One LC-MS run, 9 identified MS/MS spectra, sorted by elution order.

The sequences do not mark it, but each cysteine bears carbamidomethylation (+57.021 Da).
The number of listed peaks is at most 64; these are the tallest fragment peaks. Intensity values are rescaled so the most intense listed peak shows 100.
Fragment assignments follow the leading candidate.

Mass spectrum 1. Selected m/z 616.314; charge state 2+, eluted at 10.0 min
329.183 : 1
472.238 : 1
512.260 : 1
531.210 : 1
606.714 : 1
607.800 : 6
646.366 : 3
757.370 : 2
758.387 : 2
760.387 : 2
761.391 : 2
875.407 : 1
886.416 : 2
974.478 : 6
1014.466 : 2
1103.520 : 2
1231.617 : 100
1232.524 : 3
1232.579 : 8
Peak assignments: 329.18 y3-NH3, 472.24 b4, 607.80 prec-NH3²⁺, 757.37 b7, 760.39 y7, 875.41 y8, 886.42 b8, 974.48 y9, 1014.47 b9, 1103.52 y10, 1231.62 prec
Proposed sequence: KEVDDAVEQAK (0.99)
Matched intensity: 85% | Protein match: Pyruvate dehydrogenase E1 component subunit alpha (CHLRE_07g337650v5, A0A2K3DKC3) | Location: 344-354 | Precursor neutral mass: 1230.613 Da | Order not fixed by the main ion series: D5-V7, A10-K11

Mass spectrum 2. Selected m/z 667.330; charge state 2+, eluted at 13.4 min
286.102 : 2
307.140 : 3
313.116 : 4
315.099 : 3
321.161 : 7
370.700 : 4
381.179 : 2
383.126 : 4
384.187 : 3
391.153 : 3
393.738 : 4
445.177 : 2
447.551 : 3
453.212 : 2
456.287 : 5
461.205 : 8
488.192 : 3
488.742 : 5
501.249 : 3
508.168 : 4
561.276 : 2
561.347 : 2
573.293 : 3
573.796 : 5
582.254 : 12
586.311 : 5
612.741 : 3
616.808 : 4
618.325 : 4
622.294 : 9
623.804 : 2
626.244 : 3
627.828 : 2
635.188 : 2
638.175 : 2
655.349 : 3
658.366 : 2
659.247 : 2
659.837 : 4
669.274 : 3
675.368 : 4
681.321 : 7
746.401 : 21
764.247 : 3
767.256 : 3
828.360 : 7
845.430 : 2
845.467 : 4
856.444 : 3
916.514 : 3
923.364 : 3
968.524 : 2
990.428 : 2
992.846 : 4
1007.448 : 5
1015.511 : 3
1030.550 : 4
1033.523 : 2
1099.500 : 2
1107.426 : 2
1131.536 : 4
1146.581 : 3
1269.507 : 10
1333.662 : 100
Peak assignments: 286.10 b3-H2O, 573.29 y11²⁺, 616.81 y12²⁺, 675.37 y6, 746.40 y7, 845.47 y8, 916.51 y9, 1015.51 b10, 1030.55 y10, 1333.66 prec
Proposed sequence: TSDNAVADKIDGK (0.90)
Matched intensity: 42% | Protein match: Flagellar associated protein (CHLRE_02g081050v5, A0A2K3E0J7) | Location: 165-177 | Precursor neutral mass: 1332.645 Da | Order not fixed by the main ion series: D8-I10, D11-K13

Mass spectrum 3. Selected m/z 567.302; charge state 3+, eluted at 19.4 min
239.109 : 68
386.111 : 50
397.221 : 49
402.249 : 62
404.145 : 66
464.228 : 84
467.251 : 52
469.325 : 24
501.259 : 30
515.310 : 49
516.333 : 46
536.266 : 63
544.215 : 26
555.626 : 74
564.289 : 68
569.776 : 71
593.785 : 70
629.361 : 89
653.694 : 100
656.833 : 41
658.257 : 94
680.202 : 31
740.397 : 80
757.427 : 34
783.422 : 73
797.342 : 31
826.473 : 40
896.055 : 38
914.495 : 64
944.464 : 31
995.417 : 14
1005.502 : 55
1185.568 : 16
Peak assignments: 402.25 y4, 536.27 b11²⁺, 544.22 int(PASCQ), 629.36 y6, 658.26 int(PASCQN), 740.40 y7-NH3, 757.43 y7, 783.42 b9, 1185.57 b12
Proposed sequence: KLSGAAPASCQNLVAGR (0.90)
Matched intensity: 30% | Protein match: Aldehyde dehydrogenase domain-containing protein (CHLRE_12g520350v5, A8J5Z8) | Location: 38-54 | Precursor neutral mass: 1698.884 Da | Order not fixed by the main ion series: K1-S9, V14-R17

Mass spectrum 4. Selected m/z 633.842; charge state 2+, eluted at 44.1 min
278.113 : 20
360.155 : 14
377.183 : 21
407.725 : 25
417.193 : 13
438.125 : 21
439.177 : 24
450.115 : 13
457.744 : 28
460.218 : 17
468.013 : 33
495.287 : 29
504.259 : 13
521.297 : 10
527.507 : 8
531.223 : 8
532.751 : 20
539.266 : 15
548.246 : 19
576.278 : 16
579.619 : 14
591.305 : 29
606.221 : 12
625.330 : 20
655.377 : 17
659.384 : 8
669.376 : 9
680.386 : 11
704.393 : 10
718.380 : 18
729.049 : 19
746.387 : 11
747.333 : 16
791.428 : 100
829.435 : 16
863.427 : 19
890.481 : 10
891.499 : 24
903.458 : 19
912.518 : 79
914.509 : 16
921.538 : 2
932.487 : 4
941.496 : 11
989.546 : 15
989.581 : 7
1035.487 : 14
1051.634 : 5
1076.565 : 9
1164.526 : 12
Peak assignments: 278.11 b2, 360.16 b3-NH3, 377.18 b3, 495.29 y9²⁺, 591.31 y5, 625.33 prec-NH3²⁺, 704.39 y6, 791.43 y7, 890.48 y8, 989.55 y9
Proposed sequence: NYVVSLSEVTR (0.99)
Matched intensity: 29% | Protein match: Electron transfer flavoprotein-ubiquinone oxidoreductase (CHLRE_02g094300v5, A0A2K3E1J5) | Location: 106-116 | Precursor neutral mass: 1265.669 Da | Order not fixed by the main ion series: N1-Y2, S7-R11

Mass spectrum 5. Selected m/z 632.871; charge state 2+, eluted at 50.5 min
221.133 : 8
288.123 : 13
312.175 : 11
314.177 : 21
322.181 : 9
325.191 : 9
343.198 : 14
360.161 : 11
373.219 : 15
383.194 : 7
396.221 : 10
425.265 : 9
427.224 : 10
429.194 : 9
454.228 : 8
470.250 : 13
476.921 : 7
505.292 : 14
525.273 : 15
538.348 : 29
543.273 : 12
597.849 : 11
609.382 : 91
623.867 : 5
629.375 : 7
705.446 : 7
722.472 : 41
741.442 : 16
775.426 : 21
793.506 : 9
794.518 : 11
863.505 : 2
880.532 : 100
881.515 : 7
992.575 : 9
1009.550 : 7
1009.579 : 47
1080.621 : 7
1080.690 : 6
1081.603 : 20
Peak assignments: 312.18 y2, 343.20 int(SALA), 425.27 y3, 454.23 b5-H2O, 505.29 y9²⁺, 525.27 b6-H2O, 538.35 y4, 543.27 b6, 609.38 y5, 623.87 prec-H2O²⁺, 705.45 y6-NH3, 722.47 y6, 793.51 y7, 863.51 y8-NH3, 880.53 y8, 1009.58 y9, 1080.62 y10
Proposed sequence: ALAESALAIIHR (0.99)
Matched intensity: 62% | Protein match: Acyl-CoA dehydrogenase (CHLRE_16g675850v5, A0A2K3CVE5) | Location: 379-390 | Precursor neutral mass: 1263.727 Da | Order not fixed by the main ion series: A1-L2, H11-R12

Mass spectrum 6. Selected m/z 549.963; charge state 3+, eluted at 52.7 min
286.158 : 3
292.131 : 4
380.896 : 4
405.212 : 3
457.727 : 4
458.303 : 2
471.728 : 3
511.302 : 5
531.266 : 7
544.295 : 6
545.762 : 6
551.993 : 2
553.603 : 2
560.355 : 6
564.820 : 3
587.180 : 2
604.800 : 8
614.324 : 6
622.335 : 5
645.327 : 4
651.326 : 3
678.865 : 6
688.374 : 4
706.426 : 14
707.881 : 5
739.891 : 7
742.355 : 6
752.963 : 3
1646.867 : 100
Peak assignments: 292.13 b3, 405.21 b4, 458.30 y4, 471.73 b8²⁺, 564.82 y9²⁺, 622.34 y10²⁺, 678.87 y11²⁺, 706.43 y6
Proposed sequence: SGFLDRHEFTAVLR (0.90)
Matched intensity: 18% | Precursor neutral mass: 1646.867 Da | Order not fixed by the main ion series: S1-F3, R6-E8, F9-T10, A11-R14

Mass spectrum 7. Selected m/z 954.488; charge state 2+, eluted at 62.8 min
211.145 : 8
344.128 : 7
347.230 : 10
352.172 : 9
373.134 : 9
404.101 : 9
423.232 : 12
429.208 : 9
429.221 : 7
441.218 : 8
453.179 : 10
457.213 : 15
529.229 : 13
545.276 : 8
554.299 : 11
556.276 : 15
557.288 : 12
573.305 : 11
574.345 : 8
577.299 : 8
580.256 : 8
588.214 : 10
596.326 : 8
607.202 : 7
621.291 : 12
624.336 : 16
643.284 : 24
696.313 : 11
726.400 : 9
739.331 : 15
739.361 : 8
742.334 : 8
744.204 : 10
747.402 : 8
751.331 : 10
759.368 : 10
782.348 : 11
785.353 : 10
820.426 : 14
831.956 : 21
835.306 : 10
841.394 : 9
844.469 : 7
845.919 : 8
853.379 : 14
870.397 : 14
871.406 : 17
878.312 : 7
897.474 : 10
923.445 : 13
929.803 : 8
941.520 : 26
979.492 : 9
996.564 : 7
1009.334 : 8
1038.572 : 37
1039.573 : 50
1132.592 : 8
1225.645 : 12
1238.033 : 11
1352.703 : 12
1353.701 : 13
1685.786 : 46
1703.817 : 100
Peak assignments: 344.13 b3, 457.21 b4, 556.28 b5, 726.40 y14²⁺, 747.40 y7, 782.35 b7-NH3, 844.47 y8, 853.38 b8-NH3, 870.40 b8, 941.52 y9, 1038.57 y10, 1352.70 y13, 1353.70 y13+i
Proposed sequence: DMPIVQDAPPPGGFPTIR (0.90)
Matched intensity: 21% | Protein match: NADH dehydrogenase [ubiquinone] 1 alpha subcomplex subunit 13 (CHLRE_16g664600v5, Q6UP32) | Location: 17-34 | Precursor neutral mass: 1906.961 Da | Order not fixed by the main ion series: D1-P3, Q6-A8, G12-R18

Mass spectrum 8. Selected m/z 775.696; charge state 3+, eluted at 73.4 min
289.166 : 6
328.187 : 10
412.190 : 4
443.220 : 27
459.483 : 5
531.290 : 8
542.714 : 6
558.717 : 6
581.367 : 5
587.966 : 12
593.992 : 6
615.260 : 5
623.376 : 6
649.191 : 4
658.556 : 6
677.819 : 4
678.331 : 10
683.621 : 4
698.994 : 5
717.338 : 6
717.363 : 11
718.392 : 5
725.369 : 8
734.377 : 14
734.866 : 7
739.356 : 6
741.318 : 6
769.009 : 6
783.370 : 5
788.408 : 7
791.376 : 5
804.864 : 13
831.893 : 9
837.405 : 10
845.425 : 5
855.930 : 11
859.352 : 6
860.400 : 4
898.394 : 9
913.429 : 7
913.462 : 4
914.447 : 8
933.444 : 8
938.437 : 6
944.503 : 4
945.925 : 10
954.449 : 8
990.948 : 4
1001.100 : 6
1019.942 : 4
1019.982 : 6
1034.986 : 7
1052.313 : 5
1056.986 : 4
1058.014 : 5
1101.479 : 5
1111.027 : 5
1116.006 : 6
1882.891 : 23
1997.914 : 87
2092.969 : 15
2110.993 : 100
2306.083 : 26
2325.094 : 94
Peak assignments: 289.17 y3, 328.19 b3, 443.22 b4, 531.29 y5, 615.26 b6, 677.82 y13²⁺, 717.36 y6, 725.37 y14-H2O²⁺, 734.38 y14²⁺, 788.41 y7, 804.86 b16²⁺, 845.43 y8, 855.93 y16²⁺, 913.43 y17²⁺, 933.44 y18-NH3²⁺, 944.50 y9, 954.45 b18²⁺, 990.95 y19-NH3²⁺, 1882.89 y18, 1997.91 y19, 2092.97 y20-H2O, 2110.99 y20, 2325.09 prec
Proposed sequence: DVLDGDGWLHTGDVGAWLEGGR (0.90)
Matched intensity: 64% | Precursor neutral mass: 2324.066 Da | Order not fixed by the main ion series: D1-V2, G7-W8, H10-D13, G20-R22

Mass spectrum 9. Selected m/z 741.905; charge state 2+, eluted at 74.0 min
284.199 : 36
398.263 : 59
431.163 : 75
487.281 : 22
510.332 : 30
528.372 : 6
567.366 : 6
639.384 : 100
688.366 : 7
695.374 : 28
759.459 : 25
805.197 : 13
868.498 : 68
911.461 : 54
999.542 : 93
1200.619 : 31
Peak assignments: 284.20 b3, 510.33 y4, 639.38 y5, 868.50 y7, 999.54 y8
Proposed sequence: GLIEAMTQELLHK (0.90)
Matched intensity: 50% | Protein match: AAA+ ATPase domain-containing protein (CHLRE_01g019850v5, A0A2K3E613) | Location: 799-811 | Precursor neutral mass: 1481.795 Da | Order not fixed by the main ion series: G1-I3, E4-A5, T7-Q8, L10-K13

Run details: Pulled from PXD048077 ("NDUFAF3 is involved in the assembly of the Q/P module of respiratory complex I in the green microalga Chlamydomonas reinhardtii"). This sample is of Chlamydomonas reinhardtii origin. The sample: material: purified mitochondria; extract: immunoprecipitation eluate. The protease here was trypsin. Recorded on Q Exactive.